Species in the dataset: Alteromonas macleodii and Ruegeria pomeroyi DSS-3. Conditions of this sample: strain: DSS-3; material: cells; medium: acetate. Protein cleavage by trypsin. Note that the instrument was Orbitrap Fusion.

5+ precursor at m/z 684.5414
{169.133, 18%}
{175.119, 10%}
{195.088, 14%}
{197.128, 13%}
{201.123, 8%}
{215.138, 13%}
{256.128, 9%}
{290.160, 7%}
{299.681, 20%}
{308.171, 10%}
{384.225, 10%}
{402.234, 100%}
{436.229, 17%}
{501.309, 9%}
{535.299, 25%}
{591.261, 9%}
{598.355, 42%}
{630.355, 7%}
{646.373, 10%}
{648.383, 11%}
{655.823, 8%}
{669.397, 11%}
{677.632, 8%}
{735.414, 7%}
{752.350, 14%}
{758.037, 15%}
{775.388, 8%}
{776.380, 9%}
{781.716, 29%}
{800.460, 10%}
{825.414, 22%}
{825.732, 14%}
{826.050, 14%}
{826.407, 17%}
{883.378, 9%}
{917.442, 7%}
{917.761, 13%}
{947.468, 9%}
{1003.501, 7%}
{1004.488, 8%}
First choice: HGIQVLSPQVGDRFDPQMHEAMFEAPVPGTK
Estimated confidence: probable, 90%
Calculated mass: 3417.6598 Da
Error: +3.2 ppm
Matched intensity: 69%
Bonds covered: 14 of 30
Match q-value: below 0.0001
From protein: Protein GrpE (grpE, Q5LWF4)
Residues whose order the peaks leave open: H1-G2, P8-D15, P16-M18, H19-E20, M22-E24, P28-K31
Ion assignments: y4 (402.23), y5 (501.31), y6 (598.36), y6 2+ (299.68), y7 (669.40), b2 (195.09), b3 (308.17), b4 (436.23), b5 (535.30), b6 (648.38), b7 (735.41), b15 2+ (825.41), b18 2+ (1003.50), b20 3+ (758.04), b21 3+ (781.72), b24 3+ (917.44), y4-H2O (384.23), b3-H2O (290.16), int(PV-CO) (169.13), int(PV) (197.13), int(LS) (201.12), int(PGT) (256.13)